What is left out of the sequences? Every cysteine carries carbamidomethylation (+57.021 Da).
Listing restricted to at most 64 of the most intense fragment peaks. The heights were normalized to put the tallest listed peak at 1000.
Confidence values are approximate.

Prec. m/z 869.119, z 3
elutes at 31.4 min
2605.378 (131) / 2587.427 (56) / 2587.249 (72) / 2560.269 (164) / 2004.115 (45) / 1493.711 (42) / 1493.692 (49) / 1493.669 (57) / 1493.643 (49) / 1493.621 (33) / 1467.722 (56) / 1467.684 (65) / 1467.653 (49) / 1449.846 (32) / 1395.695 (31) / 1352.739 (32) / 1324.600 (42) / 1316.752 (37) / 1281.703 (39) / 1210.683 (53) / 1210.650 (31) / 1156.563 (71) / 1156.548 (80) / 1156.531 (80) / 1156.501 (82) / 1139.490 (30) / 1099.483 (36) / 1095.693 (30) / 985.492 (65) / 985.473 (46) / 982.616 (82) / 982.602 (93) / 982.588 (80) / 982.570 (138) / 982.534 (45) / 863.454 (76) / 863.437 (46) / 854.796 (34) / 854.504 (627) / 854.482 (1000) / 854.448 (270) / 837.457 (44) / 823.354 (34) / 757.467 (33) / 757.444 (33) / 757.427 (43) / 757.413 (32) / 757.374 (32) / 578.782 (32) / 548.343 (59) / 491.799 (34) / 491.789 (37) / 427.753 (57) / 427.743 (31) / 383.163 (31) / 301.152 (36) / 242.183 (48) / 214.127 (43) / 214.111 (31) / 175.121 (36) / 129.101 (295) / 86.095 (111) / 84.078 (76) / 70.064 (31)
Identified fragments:
* 70.064 = imm P
* 86.095 = imm L/I
* 175.121 = y1+
* 301.152 = b3+
* 427.743 = y8++
* 491.789 = y9++
* 548.343 = y10++
* 578.782 = b11++
* 757.427 = y7+
* 837.457 = y8-NH3+
* 854.482 = y8+
* 863.437 = parent-NH3+++
* 982.588 = y9+
* 985.473 = b9+
* 1139.490 = b11-NH3+
* 1156.531 = b11+
* 1210.683 = y11+
* 1281.703 = y12+
* 1324.600 = b13+
* 1352.739 = y13+
* 1449.846 = y14+
* 1493.669 = b15-NH3+
Peptide call: [Carbamyl]-GLSQGDRVENGPAADIKPGNNLALR, very low

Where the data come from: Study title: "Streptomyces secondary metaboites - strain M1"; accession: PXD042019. Taxon: Streptomyces globisporus. Sample conditions: strain: M1 (rhizosphere isolate); material: mycelium (intracellular proteins); time: 3 days; extract: tryptic/Lys-C peptides of TCA-precipitated protein. Digestion protease: trypsin. Acquisition was done on TripleTOF 5600.